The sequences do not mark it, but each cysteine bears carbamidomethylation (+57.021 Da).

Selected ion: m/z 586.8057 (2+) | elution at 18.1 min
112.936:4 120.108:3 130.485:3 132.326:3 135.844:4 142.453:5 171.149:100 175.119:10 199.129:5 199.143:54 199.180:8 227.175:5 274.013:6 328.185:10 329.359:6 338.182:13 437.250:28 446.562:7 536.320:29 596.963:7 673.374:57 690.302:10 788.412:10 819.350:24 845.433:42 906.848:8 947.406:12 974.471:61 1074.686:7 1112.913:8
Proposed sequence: VVEGN[Deamidated]HVVYR [99%]
Error: -1.5 ppm
Bonds covered: 8 of 9
Protein: Cytohesin-3 (CYTH3, O43739)
Organism: Homo sapiens
Observed mass: 1171.597 Da
Order not fixed by the main ion series: none
Peak assignments:
a2	171.15
y1	175.12
b2	199.14
b3	328.19
y2	338.18
y3	437.25
y4	536.32
y5	673.37
y6	788.41
y7	845.43
y8	974.47

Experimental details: The analysed material came from Homo sapiens. Cleavage enzyme: trypsin. These are HCD spectra.